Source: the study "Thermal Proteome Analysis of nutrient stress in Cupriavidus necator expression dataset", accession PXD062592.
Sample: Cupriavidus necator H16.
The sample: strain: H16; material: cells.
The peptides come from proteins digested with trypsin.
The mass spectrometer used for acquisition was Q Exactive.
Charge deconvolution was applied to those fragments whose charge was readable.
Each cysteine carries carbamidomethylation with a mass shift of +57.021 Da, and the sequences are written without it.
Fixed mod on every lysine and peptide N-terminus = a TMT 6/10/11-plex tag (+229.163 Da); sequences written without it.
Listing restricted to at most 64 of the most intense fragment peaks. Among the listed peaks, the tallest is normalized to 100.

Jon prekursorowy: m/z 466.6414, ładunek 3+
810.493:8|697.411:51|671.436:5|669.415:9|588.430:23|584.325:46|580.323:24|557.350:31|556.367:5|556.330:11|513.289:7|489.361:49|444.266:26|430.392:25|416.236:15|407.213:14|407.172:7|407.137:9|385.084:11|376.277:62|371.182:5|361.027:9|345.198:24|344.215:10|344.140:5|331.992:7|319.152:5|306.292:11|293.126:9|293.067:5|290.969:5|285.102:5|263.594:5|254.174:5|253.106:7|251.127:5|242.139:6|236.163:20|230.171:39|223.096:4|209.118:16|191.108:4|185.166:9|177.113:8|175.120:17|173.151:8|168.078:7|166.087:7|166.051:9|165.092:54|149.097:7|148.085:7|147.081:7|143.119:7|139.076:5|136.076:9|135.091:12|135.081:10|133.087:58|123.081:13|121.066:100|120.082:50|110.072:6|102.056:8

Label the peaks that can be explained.
y1 +K (376.277) | y2 +L (489.361) | y3 +V (588.430) | b1 +D (345.198) | b2 +A (416.236) | b3 +P (513.289) | b4 +A (584.325) | b5 +L (697.411) | b6 +L (810.493) | a4 (556.330) | a5 (669.415) | cleaved tag (230.171)

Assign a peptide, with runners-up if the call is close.
  DAPALLVLK (0.99)

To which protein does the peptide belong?
fructose-bisphosphatase (PHG027, Q7WXT9), residues 168 to 176.

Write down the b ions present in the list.
b1, b2, b3, b4, b5 and b6.

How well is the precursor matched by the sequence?
Compared with the calculated m/z (466.6426), the error amounts to -2.5 ppm.

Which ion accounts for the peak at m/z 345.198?
It is b1 at m/z 345.198: the first residue (D), charge 1+.